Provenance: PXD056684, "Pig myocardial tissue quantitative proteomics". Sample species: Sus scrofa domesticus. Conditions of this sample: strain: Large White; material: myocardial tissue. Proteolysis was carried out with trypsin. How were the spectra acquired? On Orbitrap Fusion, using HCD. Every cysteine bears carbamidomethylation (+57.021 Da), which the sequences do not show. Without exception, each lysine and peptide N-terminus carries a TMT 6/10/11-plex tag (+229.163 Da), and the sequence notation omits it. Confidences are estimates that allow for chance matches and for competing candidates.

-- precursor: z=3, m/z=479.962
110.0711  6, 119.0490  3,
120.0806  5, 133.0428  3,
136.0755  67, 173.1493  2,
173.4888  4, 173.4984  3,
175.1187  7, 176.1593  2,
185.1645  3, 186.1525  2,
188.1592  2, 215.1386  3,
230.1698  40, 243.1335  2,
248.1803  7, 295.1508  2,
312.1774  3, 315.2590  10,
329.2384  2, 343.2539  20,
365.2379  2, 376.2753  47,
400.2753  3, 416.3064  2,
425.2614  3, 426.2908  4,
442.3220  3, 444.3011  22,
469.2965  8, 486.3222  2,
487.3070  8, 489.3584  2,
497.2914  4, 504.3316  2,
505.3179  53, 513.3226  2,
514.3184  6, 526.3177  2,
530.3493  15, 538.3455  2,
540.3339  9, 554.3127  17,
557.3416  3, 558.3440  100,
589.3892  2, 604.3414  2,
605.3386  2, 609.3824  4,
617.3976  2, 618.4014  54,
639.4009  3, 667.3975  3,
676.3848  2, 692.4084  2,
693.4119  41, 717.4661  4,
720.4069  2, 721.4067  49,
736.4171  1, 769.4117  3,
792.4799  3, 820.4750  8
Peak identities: y1 at 376.2753, y2 at 505.3179, y3 at 618.4014, y4 at 717.4661, b1 at 343.2539, b2 at 444.3011, b3 at 558.3440, b4 at 721.4067, b5 at 820.4750, y2-H2O at 487.3070, b2-H2O at 426.2908, b3-H2O at 540.3339, a1 at 315.2590, a2 at 416.3064, a3 at 530.3493, a4 at 693.4119, a5 at 792.4799, internal IE-CO at 215.1386, internal IE at 243.1335, immonium Y at 136.0755, cleaved tag at 230.1698
Candidate peptides: {"ITNYVIEK": "near certain, 99%"}
Formula: C61[13C]8H114N12[15N]2O18
Theoretical neutral mass: 1436.8645 Da
Intensity explained: 80%
Bond coverage: 7 of 7
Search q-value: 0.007
Precursor neutral mass: 1436.864 Da
Order taken from the database: none